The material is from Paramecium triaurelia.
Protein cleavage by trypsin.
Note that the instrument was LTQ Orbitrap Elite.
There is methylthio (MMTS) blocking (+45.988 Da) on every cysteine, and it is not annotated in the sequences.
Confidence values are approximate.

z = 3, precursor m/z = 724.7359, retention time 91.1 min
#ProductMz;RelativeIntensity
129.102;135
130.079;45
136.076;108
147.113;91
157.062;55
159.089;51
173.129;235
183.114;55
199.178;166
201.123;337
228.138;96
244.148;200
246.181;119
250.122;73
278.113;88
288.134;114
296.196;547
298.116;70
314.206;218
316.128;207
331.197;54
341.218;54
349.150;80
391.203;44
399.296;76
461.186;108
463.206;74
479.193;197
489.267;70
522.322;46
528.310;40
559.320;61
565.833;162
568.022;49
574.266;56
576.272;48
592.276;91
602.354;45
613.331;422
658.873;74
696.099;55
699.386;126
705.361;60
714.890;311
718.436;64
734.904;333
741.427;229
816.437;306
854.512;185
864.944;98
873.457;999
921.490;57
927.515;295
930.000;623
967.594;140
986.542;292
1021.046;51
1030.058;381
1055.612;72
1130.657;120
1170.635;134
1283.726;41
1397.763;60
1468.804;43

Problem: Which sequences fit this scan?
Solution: LSLINYANIDKPEVINEVK
Reliability: very high

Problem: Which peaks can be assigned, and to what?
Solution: 147.113 = y1; 246.181 = y2; 489.267 = y4; 602.354 = y5; 927.515 = y8; 1055.612 = y9; 528.310 = y9 2+; 1170.635 = y10; 1283.726 = y11; 1397.763 = y12; 699.386 = y12 2+; 1468.804 = y13; 734.904 = y13 2+; 816.437 = y14 2+; 873.457 = y15 2+; 930.000 = y16 2+; 986.542 = y17 2+; 1030.058 = y18 2+; 201.123 = b2; 314.206 = b3; 129.102 = y1-H2O; 864.944 = y15-NH3 2+; 921.490 = y16-NH3 2+; 1021.046 = y18-H2O 2+; 183.114 = b2-H2O; 296.196 = b3-H2O; 173.129 = a2; 278.113 = int. NY; 341.218 = int. LIN; 349.150 = int. NYA; 136.076 = Imm-Y